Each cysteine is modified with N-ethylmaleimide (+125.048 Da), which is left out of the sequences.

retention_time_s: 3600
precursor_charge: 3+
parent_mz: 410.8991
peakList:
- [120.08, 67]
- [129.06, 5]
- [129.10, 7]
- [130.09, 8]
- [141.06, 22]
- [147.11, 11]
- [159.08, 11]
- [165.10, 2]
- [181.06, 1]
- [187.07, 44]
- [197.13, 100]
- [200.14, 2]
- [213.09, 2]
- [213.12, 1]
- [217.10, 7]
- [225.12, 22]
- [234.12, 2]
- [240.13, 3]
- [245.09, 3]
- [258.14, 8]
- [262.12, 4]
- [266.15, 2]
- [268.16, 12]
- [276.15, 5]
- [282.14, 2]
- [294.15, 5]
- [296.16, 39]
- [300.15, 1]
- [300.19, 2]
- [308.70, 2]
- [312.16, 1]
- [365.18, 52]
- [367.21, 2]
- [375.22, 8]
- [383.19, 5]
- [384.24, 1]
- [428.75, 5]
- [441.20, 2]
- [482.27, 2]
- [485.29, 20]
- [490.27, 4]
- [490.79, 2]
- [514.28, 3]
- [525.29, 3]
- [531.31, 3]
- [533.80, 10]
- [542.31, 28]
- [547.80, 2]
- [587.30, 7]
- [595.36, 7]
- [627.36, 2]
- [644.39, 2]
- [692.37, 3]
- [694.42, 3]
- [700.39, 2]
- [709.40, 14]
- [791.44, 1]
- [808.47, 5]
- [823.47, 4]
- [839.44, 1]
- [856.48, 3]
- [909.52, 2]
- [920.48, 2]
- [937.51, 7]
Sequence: FNIRLPDVEK
Estimated confidence: 0.99
Mods: none | Formula: C56H91N15O16 | Theoretical neutral mass: 1229.6768 Da | Error: -1.1 ppm | Share of listed intensity explained: 35% | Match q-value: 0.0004 | Protein match: RHTO0S06e05842g1_1 (FGENESH: predicted gene_3.416, A0A061AX20) | Order taken from the database: P6-D7
Fragment annotation:
m/z 120.08: immonium F
m/z 129.10: y1-18
m/z 130.09: y1-17
m/z 147.11: y1
m/z 234.12: a2
m/z 245.09: b2-17
m/z 258.14: y2-18
m/z 262.12: b2
m/z 266.15: b4^2
m/z 276.15: y2
m/z 312.16: int PDV
m/z 375.22: y3
m/z 384.24: int NIR
m/z 428.75: y7^2
m/z 441.20: int PDVE
m/z 482.27: int RLPD
m/z 485.29: y8^2
m/z 514.28: b4-17
m/z 531.31: b4
m/z 533.80: y9-17^2
m/z 542.31: y9^2
m/z 587.30: y5
m/z 627.36: b5-17
m/z 644.39: b5
m/z 700.39: y6
m/z 839.44: b7-17
m/z 856.48: b7

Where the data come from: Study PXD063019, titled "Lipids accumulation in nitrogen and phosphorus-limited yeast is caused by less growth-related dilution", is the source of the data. The study's record names Yarrowia lipolytica and Rhodotorula toruloides. Conditions of this sample: strain: IFO0880; material: cells; method: label-free data-dependent acquisition, Orbitrap Fusion Lumos. The proteins were cleaved with trypsin. The method of fragmentation was HCD.